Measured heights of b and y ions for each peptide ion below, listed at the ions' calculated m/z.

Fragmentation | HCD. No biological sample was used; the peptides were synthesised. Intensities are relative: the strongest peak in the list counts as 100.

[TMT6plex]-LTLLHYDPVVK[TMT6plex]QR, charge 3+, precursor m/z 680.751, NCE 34
175.1190 15 y1
303.1775 2 y2
343.2543 11 b1
380.2556 1 y4++
404.2681 6 b5++
429.7898 2 y5++
444.3019 16 b2
478.3161 100 y6++
485.7998 1 b6++
543.3133 12 b7++
557.3860 31 b3
591.8397 1 b8++
641.3738 2 b9++
660.4354 2 y3
670.4701 42 b4
685.8907 5 y9++
759.5038 4 y4
798.9748 1 y11++
807.5290 8 b5
849.4987 4 y12++
858.5723 3 y5
869.5370 1 b11++
955.6250 33 y6
970.5923 1 b6
1070.6520 6 y7
1085.6193 20 b7
1233.7153 7 y8
1370.7742 3 y9

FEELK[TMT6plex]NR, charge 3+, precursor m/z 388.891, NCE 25
175.1190 5 y1
277.1183 8 b2
289.1619 2 y2
323.7135 6 y3++
380.2556 17 y4++
406.1609 1 b3
444.7769 100 y5++
509.2982 82 y6++

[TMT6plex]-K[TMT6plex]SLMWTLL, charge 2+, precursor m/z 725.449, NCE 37
132.1019 3 y1
245.1860 11 y2
459.7960 100 b4++
552.8356 77 b5++
587.4281 10 b1
603.3595 84 b6++
659.9015 12 b7++
674.4601 8 b2
787.5442 13 b3
918.5847 20 b4
1104.6639 5 b5
1205.7117 3 b6

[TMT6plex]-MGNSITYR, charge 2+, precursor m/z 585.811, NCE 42
175.1190 100 y1
338.1823 8 y2
361.2107 14 b1
418.2321 6 b2
439.2299 4 y3
532.2751 23 b3
619.3071 57 b4
732.3912 16 b5
810.4105 16 y7
833.4388 11 b6
996.5022 7 b7

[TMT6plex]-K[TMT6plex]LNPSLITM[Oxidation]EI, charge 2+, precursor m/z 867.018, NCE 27
261.1445 4 y2
408.1799 19 y3
499.8236 12 b5++
509.2276 33 y4
556.3656 36 b6++
587.4281 6 b1
612.9077 76 b7++
622.3116 8 y5
663.4315 55 b8++
700.5121 8 b2
736.9492 34 b9++
801.4705 100 b10++
814.5551 31 b3
919.4805 11 y8
998.6399 7 b5
1111.7240 25 b6
1224.8080 33 b7
1325.8557 8 b8

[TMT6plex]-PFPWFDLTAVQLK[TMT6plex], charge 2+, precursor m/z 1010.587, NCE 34
327.2230 3 b1
376.2757 44 y1
474.2914 100 b2
489.3598 27 y2
571.3442 3 b3
617.4184 38 y3
716.4868 23 y4
757.4235 18 b4
773.9452 2 y11++
787.5239 20 y5
888.5716 19 y6
904.4919 14 b5
1001.6556 46 y7
1019.5188 52 b6
1116.6826 19 y8
1132.6029 14 b7
1233.6505 16 b8
1263.7510 18 y9
1304.6876 21 b9
1403.7561 24 b10
1449.8303 8 y10
1531.8147 18 b11
1546.8831 63 y11
1644.8987 12 b12
1693.9515 7 y12

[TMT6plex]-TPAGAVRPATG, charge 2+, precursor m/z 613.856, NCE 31
177.0870 1 y2
331.2179 48 b1
345.1768 7 y4
441.7716 24 b7++
448.7511 3 y10++
499.3078 2 b3
501.2780 1 y5
525.8165 2 b9++
556.3292 2 b4
576.3403 4 b10++
600.3464 2 y6
627.3663 10 b5
671.3835 1 y7
726.4348 6 b6
728.4050 5 y8
799.4421 4 y9
882.5359 2 b7
896.4948 100 y10

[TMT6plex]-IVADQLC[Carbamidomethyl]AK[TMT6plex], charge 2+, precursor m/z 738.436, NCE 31
343.2543 88 b1
376.2757 64 y1
442.3227 53 b2
447.3128 28 y2
513.3598 25 b3
607.3435 46 y3
628.3867 100 b4
720.4276 28 y4
756.4453 37 b5
848.4861 80 y5
869.5294 24 b6
963.5131 43 y6
1029.5601 21 b7
1034.5502 65 y7
1100.5972 18 b8
1133.6187 99 y8

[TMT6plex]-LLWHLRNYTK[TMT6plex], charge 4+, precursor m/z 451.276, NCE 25
239.1653 2 y2++
343.2543 11 b1
350.2254 2 b6+++
376.2757 16 y1
387.5628 38 y7+++
388.2397 13 b7+++
390.2419 16 b4++
442.5942 9 b8+++
449.5892 5 y8+++
455.7690 16 y5++
456.3383 43 b2
476.2767 9 b9+++
477.3234 11 y2
487.2839 1 y9+++
512.3110 100 y6++
524.8345 2 b6++
580.8405 76 y7++
581.8560 18 b7++
640.3867 2 y3
642.4177 20 b3
663.3876 6 b8++
673.8802 6 y8++
730.4222 1 y9++
754.4297 2 y4

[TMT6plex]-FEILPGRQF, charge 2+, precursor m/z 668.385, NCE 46
166.0863 5 y1
377.2386 19 b1
450.2459 2 y3
506.2812 100 b2
521.8160 2 b7++
604.3202 17 y5
619.3653 52 b3
717.4042 6 y6
732.4493 21 b4
830.4883 8 y7
886.5236 2 b6
959.5309 5 y8

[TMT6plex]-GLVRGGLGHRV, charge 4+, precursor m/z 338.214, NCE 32
206.1268 37 y3++
234.6375 12 y4++
274.1874 28 y2
287.1917 18 b1
291.1795 1 y5++
328.2263 15 b4++
356.7370 14 b5++
385.2477 100 b6++
400.2757 26 b2
411.2463 30 y3
426.2516 7 y8++
441.7898 10 b7++
468.2677 36 y4
470.3005 23 b8++
475.7858 9 y9++
499.3441 8 b3
532.3278 3 y10++
538.8300 2 b9++
581.3518 1 y5
695.3947 3 y7
769.4882 1 b6